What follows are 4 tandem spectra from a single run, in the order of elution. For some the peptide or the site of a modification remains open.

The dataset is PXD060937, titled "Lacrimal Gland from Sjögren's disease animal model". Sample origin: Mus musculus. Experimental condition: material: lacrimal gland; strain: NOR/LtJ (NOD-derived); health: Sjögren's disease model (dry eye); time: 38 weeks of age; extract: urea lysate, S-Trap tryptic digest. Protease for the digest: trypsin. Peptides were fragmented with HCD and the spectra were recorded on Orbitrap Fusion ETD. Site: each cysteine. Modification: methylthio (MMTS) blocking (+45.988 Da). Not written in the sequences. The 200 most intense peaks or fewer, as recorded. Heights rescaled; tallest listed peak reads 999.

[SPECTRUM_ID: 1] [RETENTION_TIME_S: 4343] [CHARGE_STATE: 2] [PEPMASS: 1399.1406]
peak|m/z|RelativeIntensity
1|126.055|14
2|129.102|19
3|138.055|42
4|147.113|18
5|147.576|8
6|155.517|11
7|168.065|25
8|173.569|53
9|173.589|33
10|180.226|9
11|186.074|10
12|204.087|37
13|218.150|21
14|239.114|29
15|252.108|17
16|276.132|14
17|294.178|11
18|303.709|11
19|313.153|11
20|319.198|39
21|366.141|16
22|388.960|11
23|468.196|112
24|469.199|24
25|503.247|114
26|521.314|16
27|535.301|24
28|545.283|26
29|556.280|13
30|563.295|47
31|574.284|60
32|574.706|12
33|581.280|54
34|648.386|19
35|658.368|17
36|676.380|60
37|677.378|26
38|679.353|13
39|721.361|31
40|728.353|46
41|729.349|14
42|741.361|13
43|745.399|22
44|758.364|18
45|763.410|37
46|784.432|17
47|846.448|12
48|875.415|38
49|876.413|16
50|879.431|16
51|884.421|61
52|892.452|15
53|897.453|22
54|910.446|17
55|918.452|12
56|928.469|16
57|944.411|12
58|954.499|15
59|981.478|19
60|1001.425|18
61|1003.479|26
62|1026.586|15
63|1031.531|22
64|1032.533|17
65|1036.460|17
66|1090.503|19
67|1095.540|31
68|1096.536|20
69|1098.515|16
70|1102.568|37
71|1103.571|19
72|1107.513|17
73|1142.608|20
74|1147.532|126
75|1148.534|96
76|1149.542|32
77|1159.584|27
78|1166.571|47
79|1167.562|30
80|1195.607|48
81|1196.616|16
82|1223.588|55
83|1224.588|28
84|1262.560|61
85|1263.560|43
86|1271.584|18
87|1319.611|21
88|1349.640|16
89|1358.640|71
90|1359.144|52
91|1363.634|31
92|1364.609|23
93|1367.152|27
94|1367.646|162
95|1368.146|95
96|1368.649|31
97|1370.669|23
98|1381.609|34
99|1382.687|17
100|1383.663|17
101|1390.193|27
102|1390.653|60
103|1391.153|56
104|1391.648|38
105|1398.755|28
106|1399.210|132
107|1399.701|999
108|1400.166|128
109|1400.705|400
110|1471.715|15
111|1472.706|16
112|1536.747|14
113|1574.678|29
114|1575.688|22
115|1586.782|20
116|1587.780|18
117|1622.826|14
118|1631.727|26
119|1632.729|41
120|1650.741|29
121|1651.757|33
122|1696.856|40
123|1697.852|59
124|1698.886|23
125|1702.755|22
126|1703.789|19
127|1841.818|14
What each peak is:
147.11  y1
218.15  y2
319.20  y3
468.20  y4
581.28  y5
728.35  y6
875.42  y7
1003.48  y8
1090.50  y9
1147.53  y10
1262.56  y11
1574.68  y14
1631.73  y15
1702.76  y16
944.41  y18++
239.11  b2
563.30  b6
676.38  b7
763.41  b8
910.45  b9
981.48  b10
1095.54  b11
1166.57  b12
1223.59  b13
1650.74  b17
129.10  y1-H2O
1271.58  y25-NH3++
545.28  b6-H2O
658.37  b7-H2O
745.40  b8-H2O
846.45  b9-CH4SO
1031.53  b11-CH4SO
1102.57  b12-CH4SO
1159.58  b13-CH4SO
1632.73  b17-H2O
535.30  a6
648.39  a7
1367.15  prec-CH4SO++
276.13  internal QF
313.15  internal PNT
469.20  y4 M+1
677.38  b7 M+1
876.41  y7 M+1
1032.53  b11-CH4SO M+1
1096.54  b11 M+1
1103.57  b12-CH4SO M+1
1148.53  y10 M+1
1149.54  y10 M+2
1224.59  b13 M+1
1263.56  y11 M+1
1575.69  y14 M+1
1651.76  b17 M+1
Assignment: HTGPGILSM[Oxidation]ANAGPNTN[Deamidated]GSQFFICTAK (almost certain)
Formula: C119H185N33O39S3

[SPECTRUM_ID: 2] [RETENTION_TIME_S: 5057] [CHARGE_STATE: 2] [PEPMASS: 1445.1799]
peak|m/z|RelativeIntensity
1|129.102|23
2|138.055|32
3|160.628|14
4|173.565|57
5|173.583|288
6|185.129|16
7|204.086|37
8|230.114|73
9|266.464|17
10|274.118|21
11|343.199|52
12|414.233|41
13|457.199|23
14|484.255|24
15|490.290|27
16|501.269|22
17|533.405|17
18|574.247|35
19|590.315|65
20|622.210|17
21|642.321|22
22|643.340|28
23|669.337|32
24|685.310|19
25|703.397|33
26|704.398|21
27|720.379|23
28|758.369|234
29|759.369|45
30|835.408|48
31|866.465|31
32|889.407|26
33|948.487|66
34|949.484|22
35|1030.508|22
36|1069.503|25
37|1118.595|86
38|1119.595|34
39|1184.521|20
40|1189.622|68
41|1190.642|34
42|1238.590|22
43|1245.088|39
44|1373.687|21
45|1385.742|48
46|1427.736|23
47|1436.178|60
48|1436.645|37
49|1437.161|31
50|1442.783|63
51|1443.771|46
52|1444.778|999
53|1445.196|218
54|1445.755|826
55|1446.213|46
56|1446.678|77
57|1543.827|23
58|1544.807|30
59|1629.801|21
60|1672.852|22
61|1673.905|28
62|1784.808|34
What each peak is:
590.32  y5
703.40  y6
866.47  y7
185.13  b2
643.34  b6
758.37  b7
129.10  y1-H2O
1436.18  prec-NH3++
704.40  y6 M+1
759.37  b7 M+1
Assignment: LATDKNDPHLCDFIETYYLSEQVK via the M+1 peak (highly likely)
Formula: C128H194N30O42S2

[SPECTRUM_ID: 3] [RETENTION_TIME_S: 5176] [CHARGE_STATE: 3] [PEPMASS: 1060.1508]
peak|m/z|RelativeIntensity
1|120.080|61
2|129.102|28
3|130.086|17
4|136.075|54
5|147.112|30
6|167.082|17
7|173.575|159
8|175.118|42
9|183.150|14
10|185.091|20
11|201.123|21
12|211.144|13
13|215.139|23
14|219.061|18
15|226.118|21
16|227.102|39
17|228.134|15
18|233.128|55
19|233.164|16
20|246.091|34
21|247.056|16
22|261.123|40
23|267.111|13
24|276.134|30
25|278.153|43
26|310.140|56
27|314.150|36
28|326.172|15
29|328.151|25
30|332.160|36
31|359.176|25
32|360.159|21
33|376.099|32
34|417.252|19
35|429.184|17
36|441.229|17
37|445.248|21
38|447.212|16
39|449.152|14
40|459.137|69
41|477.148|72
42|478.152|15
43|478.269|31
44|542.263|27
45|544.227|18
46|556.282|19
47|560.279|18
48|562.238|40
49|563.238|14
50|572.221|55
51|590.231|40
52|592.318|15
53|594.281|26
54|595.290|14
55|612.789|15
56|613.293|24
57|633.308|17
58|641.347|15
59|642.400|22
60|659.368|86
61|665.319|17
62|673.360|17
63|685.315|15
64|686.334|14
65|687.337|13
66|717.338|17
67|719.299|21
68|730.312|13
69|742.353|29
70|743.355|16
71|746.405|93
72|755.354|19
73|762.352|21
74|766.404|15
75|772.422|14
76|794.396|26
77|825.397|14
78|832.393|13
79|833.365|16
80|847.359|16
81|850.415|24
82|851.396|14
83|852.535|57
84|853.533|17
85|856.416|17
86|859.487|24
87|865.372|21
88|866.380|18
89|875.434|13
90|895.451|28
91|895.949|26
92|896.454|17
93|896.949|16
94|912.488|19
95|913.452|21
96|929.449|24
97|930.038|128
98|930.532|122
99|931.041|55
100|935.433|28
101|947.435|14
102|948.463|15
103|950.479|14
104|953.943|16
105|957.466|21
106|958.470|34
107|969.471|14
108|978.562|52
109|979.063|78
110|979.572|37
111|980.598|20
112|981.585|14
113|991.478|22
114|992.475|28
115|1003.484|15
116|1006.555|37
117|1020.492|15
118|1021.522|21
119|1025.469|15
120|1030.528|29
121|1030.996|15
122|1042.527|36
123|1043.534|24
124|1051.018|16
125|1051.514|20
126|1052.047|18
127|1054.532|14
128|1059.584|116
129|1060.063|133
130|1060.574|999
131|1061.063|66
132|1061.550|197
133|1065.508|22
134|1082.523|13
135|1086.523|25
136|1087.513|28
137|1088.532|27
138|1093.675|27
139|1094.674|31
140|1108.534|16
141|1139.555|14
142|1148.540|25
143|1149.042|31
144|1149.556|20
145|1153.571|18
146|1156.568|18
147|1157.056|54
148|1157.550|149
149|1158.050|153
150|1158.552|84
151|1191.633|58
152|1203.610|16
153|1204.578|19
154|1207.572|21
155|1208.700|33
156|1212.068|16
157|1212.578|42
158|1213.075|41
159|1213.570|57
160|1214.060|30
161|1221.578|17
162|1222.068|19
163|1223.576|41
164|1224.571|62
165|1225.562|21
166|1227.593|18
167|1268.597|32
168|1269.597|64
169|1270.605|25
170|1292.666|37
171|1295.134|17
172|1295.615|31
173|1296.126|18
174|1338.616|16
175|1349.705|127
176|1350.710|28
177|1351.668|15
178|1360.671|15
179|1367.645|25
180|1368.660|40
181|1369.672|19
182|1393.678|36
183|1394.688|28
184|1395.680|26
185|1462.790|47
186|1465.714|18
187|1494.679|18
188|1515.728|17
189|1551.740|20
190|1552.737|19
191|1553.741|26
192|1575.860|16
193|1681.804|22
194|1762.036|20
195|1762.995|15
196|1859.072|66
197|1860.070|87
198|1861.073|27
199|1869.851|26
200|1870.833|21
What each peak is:
147.11  y1
278.15  y2
478.27  y4
958.47  y8
1087.51  y9
1224.57  y10
612.79  y10++
1465.71  y13
1681.80  y15
1869.85  y17
935.43  y17++
1065.51  y19++
1157.55  y21++
1221.58  y22++
1295.13  y23++
1351.67  y24++
247.06  b2
376.10  b3
477.15  b4
590.23  b5
865.37  b7
1212.07  b22++
130.09  y1-NH3
261.12  y2-NH3
832.39  y15-H2O++
1148.54  y21-H2O++
1212.58  y22-H2O++
1393.68  y25-NH3++
459.14  b4-H2O
572.22  b5-H2O
719.30  b6-H2O
847.36  b7-H2O
219.06  a2
562.24  a5
310.14  internal PET-H2O
328.15  internal PET
445.25  internal PSFI
633.31  internal PSFIGM
120.08  immonium F
136.08  immonium Y
478.15  b4 M+1
563.24  a5 M+1
866.38  b7 M+1
1149.04  y21-H2O++ M+1
1158.05  y21++ M+1
1158.55  y21++ M+2
1213.08  y22-H2O++ M+1
1213.57  y22-H2O++ M+2
Assignment: CPETLFQPSFIGMESAGIHETTYN[Deamidated]SIMK (more likely than not)

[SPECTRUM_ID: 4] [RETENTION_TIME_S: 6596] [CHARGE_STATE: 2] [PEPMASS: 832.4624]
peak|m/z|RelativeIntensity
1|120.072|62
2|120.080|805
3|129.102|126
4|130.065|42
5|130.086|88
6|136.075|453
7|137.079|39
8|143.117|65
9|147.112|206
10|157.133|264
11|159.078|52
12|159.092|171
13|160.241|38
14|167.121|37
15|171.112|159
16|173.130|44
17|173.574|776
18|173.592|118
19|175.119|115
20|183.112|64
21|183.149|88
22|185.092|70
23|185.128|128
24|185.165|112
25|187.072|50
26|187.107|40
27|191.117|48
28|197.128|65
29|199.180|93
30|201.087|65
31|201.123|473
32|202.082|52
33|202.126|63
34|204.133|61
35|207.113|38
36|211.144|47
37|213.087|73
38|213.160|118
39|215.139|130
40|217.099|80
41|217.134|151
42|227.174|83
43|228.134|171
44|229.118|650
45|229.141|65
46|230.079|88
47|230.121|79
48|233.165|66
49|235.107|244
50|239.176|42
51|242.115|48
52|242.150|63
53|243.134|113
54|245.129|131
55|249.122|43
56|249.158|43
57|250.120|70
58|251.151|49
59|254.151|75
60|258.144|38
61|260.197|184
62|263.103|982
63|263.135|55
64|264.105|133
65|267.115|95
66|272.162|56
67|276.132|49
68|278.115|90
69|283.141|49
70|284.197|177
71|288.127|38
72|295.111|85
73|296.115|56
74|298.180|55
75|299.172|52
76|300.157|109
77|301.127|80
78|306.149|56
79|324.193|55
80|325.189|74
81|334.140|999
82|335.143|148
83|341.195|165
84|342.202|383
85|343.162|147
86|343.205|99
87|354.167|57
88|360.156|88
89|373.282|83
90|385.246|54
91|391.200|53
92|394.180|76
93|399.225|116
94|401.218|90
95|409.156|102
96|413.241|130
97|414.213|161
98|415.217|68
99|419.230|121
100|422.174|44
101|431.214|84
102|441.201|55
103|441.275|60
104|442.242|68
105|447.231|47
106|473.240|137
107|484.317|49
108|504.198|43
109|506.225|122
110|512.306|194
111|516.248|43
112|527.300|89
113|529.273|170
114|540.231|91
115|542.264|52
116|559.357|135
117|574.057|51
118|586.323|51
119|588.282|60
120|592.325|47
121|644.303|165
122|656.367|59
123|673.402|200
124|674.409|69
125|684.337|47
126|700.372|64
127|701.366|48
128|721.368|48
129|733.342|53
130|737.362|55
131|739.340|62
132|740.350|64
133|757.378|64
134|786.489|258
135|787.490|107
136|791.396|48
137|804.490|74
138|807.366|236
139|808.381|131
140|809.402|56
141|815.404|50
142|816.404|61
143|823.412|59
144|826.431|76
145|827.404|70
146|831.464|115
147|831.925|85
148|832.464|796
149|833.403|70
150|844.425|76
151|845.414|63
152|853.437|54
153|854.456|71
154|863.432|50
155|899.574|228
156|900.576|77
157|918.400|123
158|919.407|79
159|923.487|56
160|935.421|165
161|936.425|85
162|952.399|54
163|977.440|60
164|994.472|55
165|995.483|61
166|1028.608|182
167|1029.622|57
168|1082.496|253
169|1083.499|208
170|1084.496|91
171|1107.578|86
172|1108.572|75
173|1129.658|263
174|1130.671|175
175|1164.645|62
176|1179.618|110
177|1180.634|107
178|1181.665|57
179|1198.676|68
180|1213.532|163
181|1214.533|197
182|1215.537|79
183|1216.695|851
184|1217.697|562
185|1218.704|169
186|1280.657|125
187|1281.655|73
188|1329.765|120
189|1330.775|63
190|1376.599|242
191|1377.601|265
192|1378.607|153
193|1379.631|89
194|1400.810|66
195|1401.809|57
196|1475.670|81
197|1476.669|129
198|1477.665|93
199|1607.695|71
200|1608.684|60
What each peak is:
147.11  y1
260.20  y2
373.28  y3
559.36  y4
673.40  y5
786.49  y6
899.57  y7
1028.61  y8
1129.66  y9
1216.70  y10
1329.77  y11
1400.81  y12
263.10  b2
334.14  b3
447.23  b4
129.10  y1-H2O
130.09  y1-NH3
656.37  y5-NH3
1198.68  y10-H2O
516.25  b5-H2O
235.11  a2
306.15  a3
419.23  a4
254.15  internal AIS-H2O
272.16  internal AIS
300.16  internal DAI
414.21  internal LNW
431.21  internal ISTE
527.30  internal LLNW
120.08  immonium F
159.09  immonium W
264.11  b2 M+1
335.14  b3 M+1
415.22  internal LNW M+1
674.41  y5 M+1
787.49  y6 M+1
900.58  y7 M+1
1130.67  y9 M+1
1217.70  y10 M+1
1218.70  y10 M+2
1330.78  y11 M+1
1401.81  y12 M+1
Assignment: FDAISTELLNWILK via the M+1 peak (almost certain)
Formula: C79H123N17O22